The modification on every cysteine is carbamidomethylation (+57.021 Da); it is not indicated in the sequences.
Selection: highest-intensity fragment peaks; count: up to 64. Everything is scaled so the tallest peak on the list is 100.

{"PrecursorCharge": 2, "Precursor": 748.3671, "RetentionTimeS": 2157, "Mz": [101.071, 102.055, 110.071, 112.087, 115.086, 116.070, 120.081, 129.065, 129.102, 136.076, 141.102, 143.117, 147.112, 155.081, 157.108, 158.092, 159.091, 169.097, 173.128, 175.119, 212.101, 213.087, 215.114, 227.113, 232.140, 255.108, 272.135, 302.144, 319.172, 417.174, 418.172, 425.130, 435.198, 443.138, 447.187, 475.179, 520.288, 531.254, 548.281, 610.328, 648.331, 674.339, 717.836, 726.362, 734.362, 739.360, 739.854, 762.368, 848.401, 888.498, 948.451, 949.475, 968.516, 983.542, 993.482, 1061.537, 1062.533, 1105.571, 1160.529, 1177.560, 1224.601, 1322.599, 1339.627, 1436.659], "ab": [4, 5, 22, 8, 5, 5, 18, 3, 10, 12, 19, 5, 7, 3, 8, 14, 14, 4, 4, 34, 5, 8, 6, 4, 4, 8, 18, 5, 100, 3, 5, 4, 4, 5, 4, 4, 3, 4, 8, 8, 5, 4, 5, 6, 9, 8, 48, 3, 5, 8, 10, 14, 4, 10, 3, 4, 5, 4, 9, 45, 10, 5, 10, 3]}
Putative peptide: RDYIWNTLN[Deamidated]SGR [0.99]
PTMs: deamidation on N9 | Molecular formula: C65H98N20O21 | Theoretical neutral mass: 1494.7215 Da | Mass error: -1.3 ppm | Intensity explained: 67%
Annotation: 112.087 -> imm(R-NH3); 136.076 -> imm(Y); 157.108 -> y1-H2O; 158.092 -> y1-NH3; 159.091 -> imm(W); 175.119 -> y1; 215.114 -> y2-NH3; 232.140 -> y2; 255.108 -> b2-NH3; 272.135 -> b2; 302.144 -> y3-NH3; 319.172 -> y3; 417.174 -> y4-NH3; 418.172 -> b3-NH3; 435.198 -> b3; 520.288 -> a4; 531.254 -> b4-NH3; 548.281 -> b4; 648.331 -> y6; 734.362 -> b5; 739.360 -> p-H2O++; 739.854 -> p-NH3++; 762.368 -> y7; 848.401 -> b6; 948.451 -> y8; 1061.537 -> y9; 1062.533 -> b8; 1160.529 -> b9-NH3; 1177.560 -> b9; 1224.601 -> y10; 1322.599 -> y11-NH3; 1339.627 -> y11

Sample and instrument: Sample: Homo sapiens. Recorded for this sample: run type: fraction series; strain: MHCC97H; material: cells; health: hepatocellular carcinoma; method: Q Exactive, data-dependent LC-MS/MS. Fragmentation by HCD.